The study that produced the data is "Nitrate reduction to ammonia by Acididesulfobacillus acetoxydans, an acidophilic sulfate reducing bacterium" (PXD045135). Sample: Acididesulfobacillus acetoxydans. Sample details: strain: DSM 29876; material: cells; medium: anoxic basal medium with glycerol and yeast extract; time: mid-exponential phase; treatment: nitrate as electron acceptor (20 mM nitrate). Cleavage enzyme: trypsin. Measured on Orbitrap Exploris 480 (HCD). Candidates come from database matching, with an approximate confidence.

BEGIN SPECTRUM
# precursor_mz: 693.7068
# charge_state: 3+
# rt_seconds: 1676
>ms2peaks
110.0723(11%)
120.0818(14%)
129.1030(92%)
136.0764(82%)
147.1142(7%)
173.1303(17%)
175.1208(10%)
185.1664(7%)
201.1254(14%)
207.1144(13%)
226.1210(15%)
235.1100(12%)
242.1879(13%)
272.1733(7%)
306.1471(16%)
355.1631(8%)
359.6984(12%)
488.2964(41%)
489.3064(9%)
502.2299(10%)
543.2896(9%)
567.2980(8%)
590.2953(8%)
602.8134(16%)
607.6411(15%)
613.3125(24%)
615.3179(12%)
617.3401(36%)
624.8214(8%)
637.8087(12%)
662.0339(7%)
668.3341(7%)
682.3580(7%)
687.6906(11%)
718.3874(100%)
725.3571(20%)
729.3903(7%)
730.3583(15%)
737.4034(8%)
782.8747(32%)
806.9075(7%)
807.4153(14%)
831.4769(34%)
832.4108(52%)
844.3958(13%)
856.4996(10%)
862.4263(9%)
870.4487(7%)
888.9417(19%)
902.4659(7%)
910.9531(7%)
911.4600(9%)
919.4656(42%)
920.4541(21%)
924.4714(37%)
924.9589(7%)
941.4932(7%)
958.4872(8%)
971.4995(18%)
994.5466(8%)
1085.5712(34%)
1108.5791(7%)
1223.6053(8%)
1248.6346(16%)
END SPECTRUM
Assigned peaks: y1 +K 147.1142, y5 488.2964, y6 +E 617.3401, y7 +T 718.3874, y7 2+ 359.6984, y8 +L 831.4769, y9 +Y 994.5466, y10 +N 1108.5791, y11 +D 1223.6053, y14 2+ +EFI 806.9075, y16 2+ +PQ 919.4656, y16 3+ 613.3125, b2 +KL 242.1879, b7 856.4996, b9 +DN 1085.5712, b9 2+ 543.2896, b10 +Y 1248.6346, b10 2+ 624.8214, b16 2+ 888.9417, y1-H2O 129.1030, y15-NH3 2+ 862.4263, y16-NH3 2+ 910.9531, b17-NH3 2+ 958.4872, PQ internal 226.1210, PQE internal 355.1631, PQEF internal 502.2299, PQEFI internal 615.3179, immonium F 120.0818, immonium Y 136.0764, y14 2+ M+1 807.4153, y16-NH3 2+ M+1 911.4600
Call: KLPQEFIDNYLTEGGARK
Conf.: near certain
Mods: none
Chemical formula: C93H147N25O29
Precursor error: +9.1 ppm
Protein: Universal stress protein (DEACI_0468, A0A8S0W6G9)
Location: 195-212
Residues whose order the peaks leave open: K1-L2, P3-Q4, E5-I7, G14-A16